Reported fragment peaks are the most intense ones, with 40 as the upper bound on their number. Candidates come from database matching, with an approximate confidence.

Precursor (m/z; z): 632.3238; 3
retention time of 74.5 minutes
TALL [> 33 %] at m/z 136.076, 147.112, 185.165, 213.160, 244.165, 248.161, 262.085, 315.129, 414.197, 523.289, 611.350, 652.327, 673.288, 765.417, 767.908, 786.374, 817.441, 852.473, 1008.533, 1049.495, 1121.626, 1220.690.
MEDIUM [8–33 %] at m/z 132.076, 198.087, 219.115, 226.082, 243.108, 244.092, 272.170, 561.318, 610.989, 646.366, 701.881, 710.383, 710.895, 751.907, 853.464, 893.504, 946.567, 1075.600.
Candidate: GGM(+15.99)VDQAVLDKLEAGFTK, probability 0.99
PTMs: oxidation on M3 | Formula: C82H135N21O28S | Theoretical neutral mass: 1893.9506 Da | Precursor error: -0.6 ppm | Cleavages seen: 13 of 17 | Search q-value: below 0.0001 | Order not shown by the fragments: G1-M3, A14-F16
What each peak is:
y1	147.112
y2	248.161
y5	523.289
y6	652.327
y7	765.417
y8	893.504
y9	1008.533
y10	1121.626
y10++	561.318
y11	1220.690
y12++	646.366
y13++	710.383
y14++	767.908
y15++	817.441
b3	262.085
y13-NH3++	701.881
b3-CH4SO	198.087
precursor-CH4SO+++	610.989
internal-VL-CO	185.165
internal-VL	213.160
internal-DQ	244.092
internal-DQA	315.129
internal-VDQA	414.197

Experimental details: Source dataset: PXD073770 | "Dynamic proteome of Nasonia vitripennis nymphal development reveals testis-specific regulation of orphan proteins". The sample was prepared from Nasonia vitripennis. Cleaved with trypsin. The peptides were measured on Q Exactive HF.